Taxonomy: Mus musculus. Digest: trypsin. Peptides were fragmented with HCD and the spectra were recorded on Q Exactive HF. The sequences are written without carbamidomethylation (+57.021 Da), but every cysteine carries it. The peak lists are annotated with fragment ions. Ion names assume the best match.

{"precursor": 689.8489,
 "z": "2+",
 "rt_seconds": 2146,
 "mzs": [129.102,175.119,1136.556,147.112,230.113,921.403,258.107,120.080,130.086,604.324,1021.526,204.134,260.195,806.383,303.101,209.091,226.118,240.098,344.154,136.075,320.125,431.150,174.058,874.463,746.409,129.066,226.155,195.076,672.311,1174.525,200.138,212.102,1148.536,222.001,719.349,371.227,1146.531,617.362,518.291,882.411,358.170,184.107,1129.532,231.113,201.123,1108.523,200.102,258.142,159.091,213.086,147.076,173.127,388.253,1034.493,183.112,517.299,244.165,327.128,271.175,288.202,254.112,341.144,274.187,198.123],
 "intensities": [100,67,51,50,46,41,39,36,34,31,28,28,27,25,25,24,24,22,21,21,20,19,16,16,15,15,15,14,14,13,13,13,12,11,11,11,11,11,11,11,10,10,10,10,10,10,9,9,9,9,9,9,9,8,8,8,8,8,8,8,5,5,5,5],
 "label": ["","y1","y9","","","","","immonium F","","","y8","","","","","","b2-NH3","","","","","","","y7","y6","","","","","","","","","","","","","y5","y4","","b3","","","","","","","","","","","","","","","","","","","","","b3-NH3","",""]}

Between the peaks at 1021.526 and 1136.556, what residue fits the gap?
A residue mass of 115.027, that of aspartate (D), matches the observed gap of 115.030.

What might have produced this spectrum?
NKDFQEVTLER (prob. 0.98)

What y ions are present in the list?
y1, y4, y5, y6, y7, y8 and y9.

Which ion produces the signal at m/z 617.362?
The peak at m/z 617.362 comes from y5, that is, the last 5 residues (VTLER), charge 1+.